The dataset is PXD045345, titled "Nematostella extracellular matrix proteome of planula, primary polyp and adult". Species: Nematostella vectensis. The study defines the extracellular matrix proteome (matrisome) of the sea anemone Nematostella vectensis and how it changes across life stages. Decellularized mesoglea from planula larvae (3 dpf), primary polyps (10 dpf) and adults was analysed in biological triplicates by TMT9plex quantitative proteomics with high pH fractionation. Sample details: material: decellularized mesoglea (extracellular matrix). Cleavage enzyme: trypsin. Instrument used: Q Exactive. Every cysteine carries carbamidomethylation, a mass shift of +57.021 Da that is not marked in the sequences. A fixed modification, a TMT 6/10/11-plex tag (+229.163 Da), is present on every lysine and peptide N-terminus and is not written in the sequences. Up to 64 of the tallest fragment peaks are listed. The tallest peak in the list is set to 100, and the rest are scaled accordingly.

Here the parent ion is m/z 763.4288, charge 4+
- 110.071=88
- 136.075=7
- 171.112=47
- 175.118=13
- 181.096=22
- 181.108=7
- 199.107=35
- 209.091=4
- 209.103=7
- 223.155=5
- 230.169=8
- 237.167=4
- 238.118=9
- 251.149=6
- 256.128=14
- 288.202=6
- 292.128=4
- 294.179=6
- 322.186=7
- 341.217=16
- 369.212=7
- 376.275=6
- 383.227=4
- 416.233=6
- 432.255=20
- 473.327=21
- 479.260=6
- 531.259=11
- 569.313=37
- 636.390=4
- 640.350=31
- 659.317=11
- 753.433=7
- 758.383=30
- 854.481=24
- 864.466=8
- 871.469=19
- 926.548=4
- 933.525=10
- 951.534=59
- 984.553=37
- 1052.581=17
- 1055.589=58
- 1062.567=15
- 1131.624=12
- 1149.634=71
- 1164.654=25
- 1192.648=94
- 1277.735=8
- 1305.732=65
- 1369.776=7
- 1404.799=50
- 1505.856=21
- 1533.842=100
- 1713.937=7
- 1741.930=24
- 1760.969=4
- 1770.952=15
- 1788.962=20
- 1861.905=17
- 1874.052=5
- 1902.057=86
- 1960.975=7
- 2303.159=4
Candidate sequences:
- ADDQVLLAHIVEPTGIPTPTLAHGVTR (confidence 99%)
Intensity explained: 90%
Bond coverage: 21 of 26
Protein's organism: Nematostella vectensis
Stretches of unproven order: A1-D2, P13-G15, G24-T26
Peak identities:
175.118,y1
432.255,y4
569.313,y5
640.350,y6
753.433,y7
854.481,y8
951.534,y9
1052.581,y10
1149.634,y11
416.233,b2
531.259,b3
659.317,b4
758.383,b5
871.469,b6
984.553,b7
1055.589,b8
1192.648,b9
1305.732,b10
1404.799,b11
1533.842,b12
1788.962,b15
1902.057,b16
933.525,y9-H2O
1131.624,y11-H2O
864.466,y17-H2O 2+
1713.937,b14-H2O
1770.952,b15-H2O
1164.654,a9
1277.735,a10
1505.856,a12
1760.969,a15
1874.052,a16
171.112,int GI
181.096,int PT-H2O
181.108,int AH-CO
199.107,int PT
209.103,int AH
223.155,int HI-CO
238.118,int PTG-H2O
251.149,int HI
256.128,int PTG
322.186,int LAH
341.217,int QVL
369.212,int PTGI
383.227,int PTLA
479.260,int HIVE
110.071,H immonium
230.169,intact tag